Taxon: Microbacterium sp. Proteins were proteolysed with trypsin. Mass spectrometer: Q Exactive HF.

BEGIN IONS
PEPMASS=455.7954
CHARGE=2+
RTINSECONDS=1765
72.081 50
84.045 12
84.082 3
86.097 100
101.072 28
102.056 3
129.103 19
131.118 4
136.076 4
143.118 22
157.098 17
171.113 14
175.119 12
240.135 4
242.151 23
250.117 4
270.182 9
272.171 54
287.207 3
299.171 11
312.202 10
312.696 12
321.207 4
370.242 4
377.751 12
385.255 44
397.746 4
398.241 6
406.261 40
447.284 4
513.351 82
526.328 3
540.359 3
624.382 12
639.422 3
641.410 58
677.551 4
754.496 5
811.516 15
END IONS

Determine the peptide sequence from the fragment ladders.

The precursor appears at m/z 455.7954 with charge 2+; its neutral mass is 909.576 Da.

Reading the y ions from the C-terminus, with water plus a proton (19.018) as the start:
y1 175.119: +156.101 = R
y2 272.171: +97.052 = P
y3 385.255: +113.084 = L/I
y4 513.351: +128.096 = K
y5 641.410: +128.059 = Q
y6 754.496: +113.086 = L/I
y7 811.516: +57.020 = G
Intact peptide (MH+) less the final y ion: 99.07 = V

b ions read from the N-terminal end; the starting point is a proton (1.007):
b? 157.098: +156.091 = possibly R, or G + V (order not shown)
b? 270.182: +113.084 = L/I
b? 398.241: +128.059 = Q
b? 639.422: +241.181 = possibly K + L/I (order not shown)
Remainder from the last b ion to MH+ minus water: 253.15 = possibly P + R (order not shown)

The matching peptide is VGLQKLPR; 909.576 Da is its calculated mass. These steps cannot tell L from I.

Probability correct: 0.99
Fragment ions: immonium L/I 86.097 | y4 513.351 | y5 641.410 | y2 272.171 | immonium V 72.081 | y3 385.255 | y7++ 406.261 | immonium Q 101.072 | int. LQ 242.151 | int. GL-CO 143.118 | a2 129.103 | b2 157.098 | y7 811.516 | int. GL 171.113 | y1 175.119 | y5-NH3++ 312.696 | y5-NH3 624.382 | immonium Q-NH3 84.045 | y6++ 377.751 | int. GLQ 299.171 | b3 270.182 | b4 398.241 | y6 754.496 | precursor-NH3++ 447.284 | y5++ 321.207 | a4 370.242 | y7-NH3++ 397.746 | b6 639.422 | immonium K-NH3 84.082